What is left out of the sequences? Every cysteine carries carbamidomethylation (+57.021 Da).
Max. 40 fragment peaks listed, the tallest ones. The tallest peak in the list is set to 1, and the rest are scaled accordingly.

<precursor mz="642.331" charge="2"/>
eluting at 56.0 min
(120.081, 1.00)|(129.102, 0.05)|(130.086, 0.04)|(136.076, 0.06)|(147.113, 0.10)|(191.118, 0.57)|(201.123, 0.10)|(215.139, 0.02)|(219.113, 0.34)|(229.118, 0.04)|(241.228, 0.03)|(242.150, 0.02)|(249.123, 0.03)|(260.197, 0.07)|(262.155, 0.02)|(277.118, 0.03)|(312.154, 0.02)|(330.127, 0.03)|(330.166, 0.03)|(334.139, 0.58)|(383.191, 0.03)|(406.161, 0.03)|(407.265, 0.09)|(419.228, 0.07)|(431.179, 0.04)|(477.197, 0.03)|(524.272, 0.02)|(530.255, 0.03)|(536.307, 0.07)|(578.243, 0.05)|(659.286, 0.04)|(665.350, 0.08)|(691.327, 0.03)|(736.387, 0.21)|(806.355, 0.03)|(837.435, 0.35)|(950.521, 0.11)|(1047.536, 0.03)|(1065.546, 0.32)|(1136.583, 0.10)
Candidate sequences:
#1 FADLTAEEFIK (near certain)
Modifications: none; Molecular formula: C60H90N12O19; Theoretical neutral mass: 1282.6445 Da; Matched intensity: 92%; Bond coverage: 10 of 10; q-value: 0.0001; Measured neutral mass: 1282.647 Da; Stretches of unproven order: none
Marked peaks: immonium F at 120.081 | y(1)-H2O at 129.102 | y(1)-NH3 at 130.086 | y(1) at 147.113 | a(2) at 191.118 | DL-CO internal at 201.123 | LT internal at 215.139 | b(2) at 219.113 | DL internal at 229.118 | EF-CO internal at 249.123 | y(2) at 260.197 | EF internal at 277.118 | DLT-H2O internal at 312.154 | AEE internal at 330.127 | DLT internal at 330.166 | b(3) at 334.139 | EEF internal at 406.161 | y(3) at 407.265 | TAEE internal at 431.179 | AEEF internal at 477.197 | y(9)-H2O^2 at 524.272 | y(4) at 536.307 | y(5) at 665.350 | y(6) at 736.387 | y(7) at 837.435 | y(8) at 950.521 | y(9)-H2O at 1047.536 | y(9) at 1065.546 | y(10) at 1136.583

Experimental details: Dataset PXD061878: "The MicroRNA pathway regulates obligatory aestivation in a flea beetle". The sample originates from Psylliodes chrysocephalus. Sample details: material: whole body, adult females (pool of 4). Enzymatic digestion was performed using trypsin. Tandem mass spectra were obtained on Q Exactive by means of HCD fragmentation.